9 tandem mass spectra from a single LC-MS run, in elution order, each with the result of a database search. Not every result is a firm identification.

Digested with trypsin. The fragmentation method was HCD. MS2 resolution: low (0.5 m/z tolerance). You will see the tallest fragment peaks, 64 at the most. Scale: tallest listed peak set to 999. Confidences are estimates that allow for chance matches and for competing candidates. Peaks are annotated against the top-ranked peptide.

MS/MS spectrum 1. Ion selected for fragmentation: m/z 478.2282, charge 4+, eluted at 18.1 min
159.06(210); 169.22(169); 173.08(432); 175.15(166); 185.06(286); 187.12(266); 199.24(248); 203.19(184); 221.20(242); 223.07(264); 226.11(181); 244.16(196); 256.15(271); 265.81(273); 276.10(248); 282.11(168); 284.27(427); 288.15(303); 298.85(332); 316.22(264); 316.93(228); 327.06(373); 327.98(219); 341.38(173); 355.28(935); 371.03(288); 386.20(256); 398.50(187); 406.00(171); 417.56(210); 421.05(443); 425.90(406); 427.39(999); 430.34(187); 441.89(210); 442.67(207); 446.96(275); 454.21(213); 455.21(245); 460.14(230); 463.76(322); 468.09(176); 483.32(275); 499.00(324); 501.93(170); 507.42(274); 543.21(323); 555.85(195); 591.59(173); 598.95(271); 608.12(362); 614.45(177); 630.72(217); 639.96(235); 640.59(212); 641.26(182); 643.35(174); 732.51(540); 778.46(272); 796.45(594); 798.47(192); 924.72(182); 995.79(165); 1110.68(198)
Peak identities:
ion	m/z
y2 +HK	284.27
y6	796.45
y9 +DAK	1110.68
y9++	555.85
y10++ +A	591.59
y11++ +P	639.96
b2 +AD	187.12
b3 +T	288.15
a2	159.06
b16+++ or b6-H2O	543.21
Candidates:
* ADTTTAAPADAKPM(+15.99)MHHK [low, 50%]
* ADTTTAAPADAKPMM(+15.99)HHK [low, 45%]
The doubt is over which residue is modified.

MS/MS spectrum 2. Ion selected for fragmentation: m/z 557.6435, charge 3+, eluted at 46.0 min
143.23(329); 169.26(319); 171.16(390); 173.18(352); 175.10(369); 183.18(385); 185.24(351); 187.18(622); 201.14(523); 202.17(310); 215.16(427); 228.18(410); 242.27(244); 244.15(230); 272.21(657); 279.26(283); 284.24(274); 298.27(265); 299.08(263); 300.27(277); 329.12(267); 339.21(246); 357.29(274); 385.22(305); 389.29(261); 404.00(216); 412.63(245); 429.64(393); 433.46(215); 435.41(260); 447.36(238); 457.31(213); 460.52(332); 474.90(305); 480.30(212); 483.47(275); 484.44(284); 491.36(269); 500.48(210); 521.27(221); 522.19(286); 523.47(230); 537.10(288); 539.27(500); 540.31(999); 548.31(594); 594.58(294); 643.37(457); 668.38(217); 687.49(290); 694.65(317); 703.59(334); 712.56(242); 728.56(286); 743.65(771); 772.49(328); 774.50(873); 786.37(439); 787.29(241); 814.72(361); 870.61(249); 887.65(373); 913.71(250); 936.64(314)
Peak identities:
ion	m/z
y1 +R	175.10
y3 +LT	389.29
y4 +A	460.52
y5++ +P	279.26
y6 +H	694.65
y9++ +HQL	537.10
y11++ +VN	643.37
y11+++	429.64
y13++ +GL	728.56
y14++ +D	786.37
b2 +VD	215.16
b3 +G	272.21
b4 +L	385.22
b5 +V	484.44
a2	187.18
a3	244.15
a4	357.29
Candidates:
* VDGLVNHQLHPALTR at M+1 [very high, 99%]
Theoretical neutral mass: 1668.9060 Da
Protein match: Xanthine phosphoribosyltransferase (xpt, Q9RTY2)
Order taken from the database: H7-L9, L13-T14

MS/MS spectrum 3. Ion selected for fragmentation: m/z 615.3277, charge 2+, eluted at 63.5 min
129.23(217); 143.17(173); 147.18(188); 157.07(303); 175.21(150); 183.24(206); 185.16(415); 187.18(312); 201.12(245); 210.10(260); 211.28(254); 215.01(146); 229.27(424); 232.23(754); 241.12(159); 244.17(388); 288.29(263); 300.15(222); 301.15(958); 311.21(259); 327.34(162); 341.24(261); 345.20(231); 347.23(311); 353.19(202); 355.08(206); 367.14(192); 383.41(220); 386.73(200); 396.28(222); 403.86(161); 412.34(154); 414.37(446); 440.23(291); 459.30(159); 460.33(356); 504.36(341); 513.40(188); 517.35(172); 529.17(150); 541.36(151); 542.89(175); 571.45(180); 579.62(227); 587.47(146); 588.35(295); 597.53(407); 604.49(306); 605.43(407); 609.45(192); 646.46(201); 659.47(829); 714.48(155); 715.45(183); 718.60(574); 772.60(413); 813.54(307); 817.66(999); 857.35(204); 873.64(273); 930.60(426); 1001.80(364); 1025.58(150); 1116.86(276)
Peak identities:
ion	m/z
y1 +R	175.21
y2 +G	232.23
y3 +N(+0.98)	347.23
y4 +L	460.33
y5 +Q	588.35
y6 +A	659.47
y7 +L	772.60
y8 +T	873.64
y9 +G	930.60
y10 +A	1001.80
b2 +LD	229.27
b3 +A	300.15
b6 +GTL	571.45
b5-H2O	440.23
Candidates:
* LDAGTLAQLN(+0.98)GR [very high, 99%]
Theoretical neutral mass: 1228.6412 Da
Precursor mass error: -0.3 ppm
Protein match: ABC transporter, periplasmic substrate-binding protein, putative (DR_A0135, Q9RZ18)
Order taken from the database: L1-D2

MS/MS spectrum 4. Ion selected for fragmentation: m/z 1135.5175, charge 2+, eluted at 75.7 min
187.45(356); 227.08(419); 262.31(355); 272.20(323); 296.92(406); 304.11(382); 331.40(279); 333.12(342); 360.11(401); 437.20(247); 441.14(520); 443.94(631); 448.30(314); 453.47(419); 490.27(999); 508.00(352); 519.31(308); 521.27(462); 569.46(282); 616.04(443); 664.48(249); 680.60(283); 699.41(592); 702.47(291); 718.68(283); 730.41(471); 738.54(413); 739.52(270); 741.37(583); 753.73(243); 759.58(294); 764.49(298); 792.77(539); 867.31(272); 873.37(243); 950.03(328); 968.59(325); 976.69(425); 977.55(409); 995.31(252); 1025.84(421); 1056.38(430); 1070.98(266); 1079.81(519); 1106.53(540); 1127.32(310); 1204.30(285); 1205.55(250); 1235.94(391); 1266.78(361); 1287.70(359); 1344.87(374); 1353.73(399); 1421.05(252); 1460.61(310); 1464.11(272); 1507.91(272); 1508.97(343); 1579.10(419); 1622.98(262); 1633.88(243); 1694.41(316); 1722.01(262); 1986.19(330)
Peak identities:
ion	m/z
y2 +ER	304.11
y4 +AD	490.27
y6 +TF	738.54
y8 +DN(+0.98)	968.59
y13	1508.97
y14 +N	1622.98
b15	1633.88
y12-H2O++	702.47
b3-H2O	360.11
Candidates:
* YTIAQANSPLNEDN(+0.98)TFADER [low, 45%]
* YTIAQAN(+0.98)SPLNEDNTFADER [very low, 5%]
The doubt is over which residue is modified.

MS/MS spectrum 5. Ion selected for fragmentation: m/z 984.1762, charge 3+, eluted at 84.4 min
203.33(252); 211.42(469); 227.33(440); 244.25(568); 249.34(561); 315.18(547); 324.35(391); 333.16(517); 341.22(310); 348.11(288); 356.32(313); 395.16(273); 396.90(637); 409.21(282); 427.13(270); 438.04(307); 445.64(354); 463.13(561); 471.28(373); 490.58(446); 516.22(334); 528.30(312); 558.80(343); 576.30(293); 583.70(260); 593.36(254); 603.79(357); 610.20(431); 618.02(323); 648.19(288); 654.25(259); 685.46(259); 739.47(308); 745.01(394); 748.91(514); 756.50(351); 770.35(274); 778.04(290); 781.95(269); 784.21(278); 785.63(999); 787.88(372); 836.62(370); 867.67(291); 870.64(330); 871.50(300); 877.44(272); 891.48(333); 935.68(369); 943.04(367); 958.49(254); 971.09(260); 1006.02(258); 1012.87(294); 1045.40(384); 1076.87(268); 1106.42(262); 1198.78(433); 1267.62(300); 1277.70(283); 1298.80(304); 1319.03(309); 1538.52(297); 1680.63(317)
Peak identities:
ion	m/z
y8	935.68
y10++ +IH	593.36
y11 +L	1298.80
y12++ +A	685.46
y14++ +AN	778.04
y18++	971.09
b3 +EGK	315.18
b11++	576.30
Candidates:
* EGKLTEVSYSGNQANALIHLYRAEVGK at M+3 [very low, 30%]

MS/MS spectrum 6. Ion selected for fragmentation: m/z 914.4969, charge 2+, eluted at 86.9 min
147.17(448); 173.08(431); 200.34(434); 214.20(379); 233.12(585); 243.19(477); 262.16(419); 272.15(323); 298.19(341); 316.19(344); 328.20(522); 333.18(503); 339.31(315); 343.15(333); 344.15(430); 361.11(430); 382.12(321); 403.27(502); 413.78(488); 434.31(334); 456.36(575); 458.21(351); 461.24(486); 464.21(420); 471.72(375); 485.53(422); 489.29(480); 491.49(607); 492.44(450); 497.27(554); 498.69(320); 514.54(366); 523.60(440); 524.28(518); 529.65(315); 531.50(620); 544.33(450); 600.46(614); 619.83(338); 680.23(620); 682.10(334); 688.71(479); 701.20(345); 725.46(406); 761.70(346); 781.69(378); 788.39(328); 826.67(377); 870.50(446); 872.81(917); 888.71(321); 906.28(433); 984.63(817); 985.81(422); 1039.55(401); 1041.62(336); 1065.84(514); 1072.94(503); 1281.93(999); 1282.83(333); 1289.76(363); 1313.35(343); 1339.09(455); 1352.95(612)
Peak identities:
ion	m/z
y1 +K	147.17
y7	788.39
y9 +PV	984.63
y12 +PTV	1281.93
y13 +A	1352.95
y9 isotope	985.81
y12 isotope	1282.83
Candidates:
* ITFNAPTVPVVN(+0.98)NVDVK [very low, 20%]
* ITFNAPTVPVVNN(+0.98)VDVK [very low, 10%]
The doubt is over which residue is modified.

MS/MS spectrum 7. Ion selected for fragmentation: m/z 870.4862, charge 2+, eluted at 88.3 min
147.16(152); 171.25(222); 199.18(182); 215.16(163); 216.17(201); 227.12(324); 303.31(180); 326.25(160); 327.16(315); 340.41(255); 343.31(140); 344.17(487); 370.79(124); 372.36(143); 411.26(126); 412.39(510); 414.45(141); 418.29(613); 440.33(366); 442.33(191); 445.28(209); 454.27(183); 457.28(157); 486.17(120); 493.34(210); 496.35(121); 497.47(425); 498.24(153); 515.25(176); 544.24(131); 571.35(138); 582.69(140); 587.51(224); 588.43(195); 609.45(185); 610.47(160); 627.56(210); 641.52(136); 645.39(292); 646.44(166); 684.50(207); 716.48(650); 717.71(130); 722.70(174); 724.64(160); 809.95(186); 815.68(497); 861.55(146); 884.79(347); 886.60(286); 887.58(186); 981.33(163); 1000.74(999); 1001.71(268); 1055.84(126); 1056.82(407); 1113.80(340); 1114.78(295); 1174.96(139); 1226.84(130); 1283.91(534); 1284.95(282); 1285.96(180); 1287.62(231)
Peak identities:
ion	m/z
y1 +K	147.16
y3 +GV	303.31
y4 +N(+0.98)	418.29
y7 +GGI	645.39
y8 +A	716.48
y9 +V	815.68
y10 +A	886.60
y11 +N	1000.74
y12 +I	1113.80
y13 +L	1226.84
y14 +G	1283.91
b2 +QS	216.17
b3 +Q	344.17
b4 +I	457.28
b6 +GL	627.56
y6-NH3	571.35
b2-NH3	199.18
b3-H2O	326.25
b3-NH3	327.16
b4-NH3	440.33
b5-H2O	496.35
b5-NH3	497.47
b6-H2O	609.45
b7-H2O	722.70
prec-H2O++	861.55
y10 isotope	887.58
y11 isotope	1001.71
y12 isotope	1114.78
y14 isotope	1284.95
Candidates:
* QSQIGLINAVAGGIN(+0.98)GVK [very high, 98%]
Theoretical neutral mass: 1738.9577 Da
Precursor mass error: +0.1 ppm
Protein match: Uncharacterized protein DR_0888 (DR_0888, Q9RVY3)
Order taken from the database: Q1-S2, G12-I14, G16-V17

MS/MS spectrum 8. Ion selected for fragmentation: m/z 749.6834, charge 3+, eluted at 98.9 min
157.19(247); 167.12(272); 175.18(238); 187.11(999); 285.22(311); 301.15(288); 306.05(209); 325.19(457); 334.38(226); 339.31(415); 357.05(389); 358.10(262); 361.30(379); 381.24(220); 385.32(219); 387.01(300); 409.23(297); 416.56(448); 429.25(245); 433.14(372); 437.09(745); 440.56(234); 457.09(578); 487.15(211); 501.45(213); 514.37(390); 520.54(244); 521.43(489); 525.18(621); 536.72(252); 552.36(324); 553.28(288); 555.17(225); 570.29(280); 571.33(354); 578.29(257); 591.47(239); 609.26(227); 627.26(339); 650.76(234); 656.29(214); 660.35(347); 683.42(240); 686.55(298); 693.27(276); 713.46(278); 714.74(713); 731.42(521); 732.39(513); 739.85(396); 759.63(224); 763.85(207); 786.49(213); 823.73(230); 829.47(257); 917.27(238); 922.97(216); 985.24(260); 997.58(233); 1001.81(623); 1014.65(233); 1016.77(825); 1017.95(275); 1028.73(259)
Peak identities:
ion	m/z
y1 +R	175.18
y3++ +PT	187.11
y4 +N	487.15
y10++	571.33
b3 +C(+57.02)HS	385.32
b12++	731.42
b14++ +KG	823.73
y1-H2O	157.19
b5-H2O	627.26
b13-H2O++	786.49
a3	357.05
Candidates:
* C(+57.02)HSIM(+15.99)NC(+57.02)VSVC(+57.02)PKGLNPTR at M+1 [high, 95%]
Theoretical neutral mass: 2245.0224 Da
Order taken from the database: C1-S3, I4-S9, V10-P12, K13-G14, P17-T18

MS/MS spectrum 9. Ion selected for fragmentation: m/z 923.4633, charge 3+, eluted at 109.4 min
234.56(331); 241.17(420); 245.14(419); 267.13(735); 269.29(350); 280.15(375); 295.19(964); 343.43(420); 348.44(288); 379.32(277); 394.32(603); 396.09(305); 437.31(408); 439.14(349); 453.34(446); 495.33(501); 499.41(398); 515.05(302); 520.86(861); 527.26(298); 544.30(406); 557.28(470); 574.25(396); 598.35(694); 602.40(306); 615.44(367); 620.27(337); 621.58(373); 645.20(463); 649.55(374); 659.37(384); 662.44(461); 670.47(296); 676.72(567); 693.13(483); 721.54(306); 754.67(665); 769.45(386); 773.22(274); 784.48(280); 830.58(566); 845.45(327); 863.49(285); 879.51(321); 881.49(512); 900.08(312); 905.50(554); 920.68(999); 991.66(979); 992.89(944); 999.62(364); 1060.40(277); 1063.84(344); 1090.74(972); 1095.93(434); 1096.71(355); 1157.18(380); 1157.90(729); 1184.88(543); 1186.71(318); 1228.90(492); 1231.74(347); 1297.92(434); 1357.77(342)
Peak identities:
ion	m/z
y11	1157.90
y12 +A	1228.90
y13 +E	1357.77
b10	784.48
b14	1184.88
b15++ +I	649.55
Candidates:
* LGAGDAGGNADITAILEAPSIEDAEVAAR at M+1 [moderate, 75%]